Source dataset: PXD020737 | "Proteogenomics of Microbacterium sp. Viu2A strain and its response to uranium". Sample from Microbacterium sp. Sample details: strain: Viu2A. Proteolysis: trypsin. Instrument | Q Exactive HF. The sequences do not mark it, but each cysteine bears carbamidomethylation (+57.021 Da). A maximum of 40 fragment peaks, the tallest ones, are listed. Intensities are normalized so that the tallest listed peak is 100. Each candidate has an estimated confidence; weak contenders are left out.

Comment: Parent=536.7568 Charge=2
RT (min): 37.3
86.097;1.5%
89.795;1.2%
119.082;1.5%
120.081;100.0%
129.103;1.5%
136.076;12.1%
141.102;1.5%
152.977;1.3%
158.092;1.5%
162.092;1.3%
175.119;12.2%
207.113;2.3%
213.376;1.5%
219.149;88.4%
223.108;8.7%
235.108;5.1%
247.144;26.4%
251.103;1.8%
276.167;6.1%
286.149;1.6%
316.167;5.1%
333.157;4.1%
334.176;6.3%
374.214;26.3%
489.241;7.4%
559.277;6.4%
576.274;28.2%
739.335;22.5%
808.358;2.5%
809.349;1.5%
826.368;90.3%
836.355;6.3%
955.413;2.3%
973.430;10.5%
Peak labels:
imm(F) 120.081
y7 826.368
a2 219.149
y5 576.274
b2 247.144
y3 374.214
y6 739.335
y1 175.119
imm(Y) 136.076
y8 973.430
internal SY-CO 223.108
y4 489.241
b3 334.176
internal FS 235.108
b3-H2O 316.167
y7-H2O 808.358
internal FS-CO 207.113
internal SY 251.103
y2-NH3 286.149
y1-NH3 158.092
y7-NH3 809.349
Interpretation: VFSYSDAQR
P(correct): 99%
Modifications: none
Chemical formula: C47H69N13O16
Intensity explained: 93%
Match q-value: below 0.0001
Protein match: Catalase (NMQ05_17620, A0ACD4B5A3)
Location: 333-341
Measured neutral mass: 1071.499 Da